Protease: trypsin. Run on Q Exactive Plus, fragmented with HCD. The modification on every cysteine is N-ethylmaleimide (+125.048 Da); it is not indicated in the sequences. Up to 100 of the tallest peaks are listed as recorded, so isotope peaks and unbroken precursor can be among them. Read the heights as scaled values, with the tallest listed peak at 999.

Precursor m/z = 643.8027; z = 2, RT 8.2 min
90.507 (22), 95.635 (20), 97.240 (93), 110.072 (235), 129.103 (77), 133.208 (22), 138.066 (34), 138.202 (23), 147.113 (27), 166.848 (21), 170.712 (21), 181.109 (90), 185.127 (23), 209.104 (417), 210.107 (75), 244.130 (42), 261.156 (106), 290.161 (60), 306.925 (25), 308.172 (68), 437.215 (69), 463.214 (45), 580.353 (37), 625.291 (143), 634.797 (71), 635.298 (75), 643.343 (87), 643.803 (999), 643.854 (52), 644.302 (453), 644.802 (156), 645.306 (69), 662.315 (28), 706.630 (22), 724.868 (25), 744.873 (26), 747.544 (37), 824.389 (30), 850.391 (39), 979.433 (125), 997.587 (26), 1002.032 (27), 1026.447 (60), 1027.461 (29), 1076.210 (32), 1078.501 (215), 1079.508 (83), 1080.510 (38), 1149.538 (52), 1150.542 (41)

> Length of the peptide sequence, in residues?
The peptide is 12 residues long.

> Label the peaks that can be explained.
| m/z | ion |
|---|---|
| 643.80 | precursor(2+) |
| 644.30 | precursor(2+) iso1 |
| 209.10 | b2 |
| 110.07 | Imm-H |
| 1078.50 | y10 |
| 644.80 | precursor(2+) iso2 |
| 625.29 | b6 |
| 979.43 | y9 |
| 261.16 | y2 |
| 181.11 | a2 |
| 1079.51 | y10 iso1 |
| 129.10 | y1-H2O |
| 210.11 | b2 iso1 |
| 635.30 | precursor-H2O(2+) iso1 |
| 634.80 | precursor-H2O(2+) |
| 437.22 | b4 |
| 645.31 | precursor(2+) iso3 |
| 308.17 | b3 |
| 290.16 | b3-H2O |
| 1026.45 | b10 |
| 1149.54 | y11 |
| 463.21 | y4 |
| 244.13 | y2-NH3 |
| 1150.54 | y11 iso1 |
| 850.39 | y8 |
| 1080.51 | y10 iso2 |
| 824.39 | b8 |
| 662.32 | y6 |
| 147.11 | y1 |

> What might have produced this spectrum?
HAVESTAQSDNK
Reliability: very high, 99%